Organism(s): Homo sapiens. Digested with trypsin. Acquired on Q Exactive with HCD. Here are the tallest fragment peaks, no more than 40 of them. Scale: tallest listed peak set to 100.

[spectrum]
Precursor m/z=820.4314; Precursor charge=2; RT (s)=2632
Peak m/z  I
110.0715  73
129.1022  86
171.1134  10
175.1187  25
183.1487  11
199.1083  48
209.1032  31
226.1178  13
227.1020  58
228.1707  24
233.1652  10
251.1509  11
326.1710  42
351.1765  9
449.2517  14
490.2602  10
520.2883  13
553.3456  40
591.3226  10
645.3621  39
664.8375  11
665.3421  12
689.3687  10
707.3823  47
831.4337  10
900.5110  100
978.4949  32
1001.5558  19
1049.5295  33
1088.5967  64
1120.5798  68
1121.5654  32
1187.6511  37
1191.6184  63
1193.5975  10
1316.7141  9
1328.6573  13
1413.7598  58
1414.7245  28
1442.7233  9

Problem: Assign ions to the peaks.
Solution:
| m/z | ion |
|---|---|
| 175.12 | y1 |
| 645.36 | y6 |
| 831.43 | y8 |
| 978.49 | y9 |
| 1049.53 | y10 |
| 1120.58 | y11 |
| 1191.62 | y12 |
| 1328.66 | y13 |
| 664.84 | y13++ |
| 199.11 | b2 |
| 449.25 | b4 |
| 520.29 | b5 |
| 591.32 | b6 |
| 171.11 | a2 |
| 351.18 | internal HAAA |
| 110.07 | Imm-H |
| 665.34 | y13++ isotope |

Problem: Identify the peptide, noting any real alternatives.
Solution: TPLHAAAFADNVSGLR
Match probability: 0.99
Other candidates: none close

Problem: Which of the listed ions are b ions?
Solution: b2, b4, b5 and b6.